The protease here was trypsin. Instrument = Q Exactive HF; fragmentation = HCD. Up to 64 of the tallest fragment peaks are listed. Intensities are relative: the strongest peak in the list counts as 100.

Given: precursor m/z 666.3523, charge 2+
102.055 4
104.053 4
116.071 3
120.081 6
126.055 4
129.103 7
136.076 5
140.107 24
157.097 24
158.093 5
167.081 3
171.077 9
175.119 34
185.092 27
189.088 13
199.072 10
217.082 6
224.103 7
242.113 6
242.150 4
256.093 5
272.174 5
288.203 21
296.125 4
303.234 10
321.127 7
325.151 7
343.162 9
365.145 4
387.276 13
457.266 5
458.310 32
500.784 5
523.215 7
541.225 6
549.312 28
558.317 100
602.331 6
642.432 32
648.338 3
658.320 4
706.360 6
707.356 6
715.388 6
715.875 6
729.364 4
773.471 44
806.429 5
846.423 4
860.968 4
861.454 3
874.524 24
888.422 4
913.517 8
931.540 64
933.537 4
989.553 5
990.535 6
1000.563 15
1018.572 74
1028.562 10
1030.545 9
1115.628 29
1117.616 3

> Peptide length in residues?
Length: 12 residues.

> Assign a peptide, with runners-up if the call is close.
ESPSGTMK(prop)AVLR
Match confidence: very likely
Lower-ranked matches: n/a

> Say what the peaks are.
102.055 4 a1+
104.053 4 Imm-M
116.071 3 n/a
120.081 6 n/a
126.055 4 n/a
129.103 7 n/a
136.076 5 n/a
140.107 24 n/a
157.097 24 int. SP-CO
158.093 5 y1-NH3+
167.081 3 int. SP-H2O
171.077 9 n/a
175.119 34 y1+
185.092 27 int. SP
189.088 13 a2+
199.072 10 b2-H2O+
217.082 6 b2+
224.103 7 int. PSG-H2O
242.113 6 int. PSG
242.150 4 n/a
256.093 5 n/a
272.174 5 n/a
288.203 21 y2+
296.125 4 b3-H2O+
303.234 10 n/a
321.127 7 n/a
325.151 7 n/a
343.162 9 int. PSGT
365.145 4 n/a
387.276 13 y3+
457.266 5 y8-H2O++
458.310 32 y4+
500.784 5 y9-H2O++
523.215 7 n/a
541.225 6 b6-H2O+
549.312 28 y10-H2O++
558.317 100 y10++
602.331 6 n/a
642.432 32 y5+
648.338 3 n/a
658.320 4 int. PSGTMK(prop)
706.360 6 n/a
707.356 6 n/a
715.388 6 n/a
715.875 6 n/a
729.364 4 n/a
773.471 44 y6+
806.429 5 n/a
846.423 4 n/a
860.968 4 n/a
861.454 3 n/a
874.524 24 y7+
888.422 4 n/a
913.517 8 n/a
931.540 64 y8+
933.537 4 n/a
989.553 5 n/a
990.535 6 n/a
1000.563 15 y9-H2O+
1018.572 74 y9+
1028.562 10 n/a
1030.545 9 n/a
1115.628 29 y10+
1117.616 3 n/a